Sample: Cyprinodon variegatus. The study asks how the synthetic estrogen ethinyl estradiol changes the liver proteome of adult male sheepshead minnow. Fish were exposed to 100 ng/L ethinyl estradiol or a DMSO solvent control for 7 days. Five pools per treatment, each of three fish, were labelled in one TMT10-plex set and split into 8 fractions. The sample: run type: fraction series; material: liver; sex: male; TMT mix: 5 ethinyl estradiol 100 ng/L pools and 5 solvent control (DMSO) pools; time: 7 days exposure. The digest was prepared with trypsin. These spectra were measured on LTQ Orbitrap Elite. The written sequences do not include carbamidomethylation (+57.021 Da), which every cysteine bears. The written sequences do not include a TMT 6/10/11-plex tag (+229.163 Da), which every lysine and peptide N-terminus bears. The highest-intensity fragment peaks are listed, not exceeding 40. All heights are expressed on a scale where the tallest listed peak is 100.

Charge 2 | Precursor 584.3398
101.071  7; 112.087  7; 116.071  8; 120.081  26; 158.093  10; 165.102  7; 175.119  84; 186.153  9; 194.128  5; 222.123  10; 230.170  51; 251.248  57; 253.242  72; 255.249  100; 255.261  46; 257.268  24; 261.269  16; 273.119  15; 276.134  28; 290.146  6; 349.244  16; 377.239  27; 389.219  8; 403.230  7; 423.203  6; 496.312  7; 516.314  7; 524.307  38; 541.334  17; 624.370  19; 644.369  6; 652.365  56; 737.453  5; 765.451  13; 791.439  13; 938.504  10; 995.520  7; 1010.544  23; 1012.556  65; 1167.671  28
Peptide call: FFQLLDR
Chance of being right: 99%
PTMs: only the fixed ones; Molecular formula: C53[13C]4H87N12[15N]O13; Monoisotopic mass: 1166.6651 Da; Precursor error: -0.0 ppm; Share of listed intensity explained: 47%; Bond coverage: 6 of 6; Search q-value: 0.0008; Order taken from the database: none
Assignments: 175.119 [y1], 290.146 [y2], 403.230 [y3], 516.314 [y4], 644.369 [y5], 791.439 [y6], 377.239 [b1], 524.307 [b2], 652.365 [b3], 765.451 [b4], 158.093 [y1-NH3], 273.119 [y2-NH3], 349.244 [a1], 496.312 [a2], 624.370 [a3], 737.453 [a4], 1167.671 [prec], 389.219 [int. FQL], 101.071 [imm. Q], 112.087 [imm. R-NH3], 120.081 [imm. F], 230.170 [tag ion]